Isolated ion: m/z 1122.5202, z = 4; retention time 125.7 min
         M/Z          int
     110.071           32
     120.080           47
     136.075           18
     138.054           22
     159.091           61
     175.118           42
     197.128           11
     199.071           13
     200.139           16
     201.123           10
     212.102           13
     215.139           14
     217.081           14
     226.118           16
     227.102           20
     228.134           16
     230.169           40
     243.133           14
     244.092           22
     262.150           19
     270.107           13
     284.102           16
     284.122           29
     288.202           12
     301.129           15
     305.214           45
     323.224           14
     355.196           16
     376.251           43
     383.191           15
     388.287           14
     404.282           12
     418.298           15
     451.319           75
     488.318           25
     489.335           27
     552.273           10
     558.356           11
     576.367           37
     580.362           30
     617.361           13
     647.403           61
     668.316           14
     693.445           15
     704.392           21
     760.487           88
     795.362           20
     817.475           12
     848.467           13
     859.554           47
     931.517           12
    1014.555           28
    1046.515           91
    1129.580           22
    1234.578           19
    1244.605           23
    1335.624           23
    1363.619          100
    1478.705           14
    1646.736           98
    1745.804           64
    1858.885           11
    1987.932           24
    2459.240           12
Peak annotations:
mz,ion
175.118,y1
288.202,y2
488.318,y4
617.361,y5
704.392,y6
817.475,y7
931.517,y8
1046.515,b7
552.273,b8++
1234.578,b9
1363.619,b10
795.362,b12++
1646.736,b13
1745.804,b14
1858.885,b15
1987.932,b16
1014.555,y9-CH4SO
1129.580,y10-CH4SO
1244.605,y11-CH4SO
1478.705,y13-CH4SO
1335.624,a10
270.107,GPD internal
284.122,PEG internal
383.191,PEGV internal
120.080,F immonium
159.091,W immonium
305.214,intact tag
Proposed sequence: (+304.21)-SRDNGPDGMEPEGVIESNWNEIVDSFDDM(+15.99)NLSESLLR
Estimated probability: 90%
Alternatives: none close
Elemental formula: C182[13C]7H293N49[15N]2O71S2; Monoisotopic mass: 4486.0501 Da; Precursor mass error: +0.3 ppm; Explained intensity: 50%; Bonds covered: 16 of 36; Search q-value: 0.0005; Protein's organism: Mus musculus; Observed mass: 4486.052 Da; Residues the ladder does not order: S1-D7, P11-E12, S17-M29, S34-L35

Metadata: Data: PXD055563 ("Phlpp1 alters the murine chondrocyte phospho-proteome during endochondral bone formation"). Species: Mus musculus. Conditions of this sample: material: chondrocytes; extract: total protein (unenriched); fraction: 02. Protease for the digest: trypsin. What were the spectra measured on? Orbitrap Fusion Lumos.